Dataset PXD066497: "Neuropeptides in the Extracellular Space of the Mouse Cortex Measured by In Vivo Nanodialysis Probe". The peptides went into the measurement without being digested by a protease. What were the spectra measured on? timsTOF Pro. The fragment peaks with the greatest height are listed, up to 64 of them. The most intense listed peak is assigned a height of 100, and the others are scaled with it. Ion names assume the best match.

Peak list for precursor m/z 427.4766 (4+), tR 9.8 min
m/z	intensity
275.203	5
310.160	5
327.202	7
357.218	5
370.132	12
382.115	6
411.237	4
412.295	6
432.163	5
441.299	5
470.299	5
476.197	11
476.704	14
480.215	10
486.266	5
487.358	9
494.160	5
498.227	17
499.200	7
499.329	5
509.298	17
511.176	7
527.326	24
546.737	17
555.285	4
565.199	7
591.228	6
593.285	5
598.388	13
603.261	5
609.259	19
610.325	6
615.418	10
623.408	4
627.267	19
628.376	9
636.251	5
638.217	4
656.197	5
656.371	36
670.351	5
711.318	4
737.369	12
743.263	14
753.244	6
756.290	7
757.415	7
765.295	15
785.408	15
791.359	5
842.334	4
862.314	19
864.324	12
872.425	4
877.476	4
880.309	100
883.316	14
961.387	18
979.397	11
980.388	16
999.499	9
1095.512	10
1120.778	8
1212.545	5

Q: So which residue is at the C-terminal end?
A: Lysine, symbol K.

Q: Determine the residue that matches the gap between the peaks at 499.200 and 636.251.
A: Difference 137.051, in line with histidine (H) (residue mass 137.059).

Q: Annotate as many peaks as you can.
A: y2 (275.203) | y4 (487.358) | b4 (499.200) | internal EHED (511.176) | y9-H2O^2 (527.326) | b9^2 (546.737) | y5-NH3 (598.388) | y5 (615.418) | b5 (636.251) | b6 (765.295) | y13^2 (785.408) | b7-H2O (862.314) | b7 (880.309) | b8-H2O (961.387) | b8 (979.397)

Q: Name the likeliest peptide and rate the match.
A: HTMEHEDVIQIVKK
P(correct): 99%
Alternatives: none in contention

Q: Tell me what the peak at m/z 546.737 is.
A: m/z 546.737 is labelled b9^2, which refers to the first 9 residues (HTMEHEDVI), charge 2+.

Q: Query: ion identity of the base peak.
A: The peak at m/z 880.309 is b7: the first 7 residues (HTMEHED), charge 1+.

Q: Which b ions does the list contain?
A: b4, b5, b6, b7, b8 and b9.

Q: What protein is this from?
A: Developmentally-regulated GTP-binding protein 2 (Drg2, Q9QXB9), residues 351 to 364.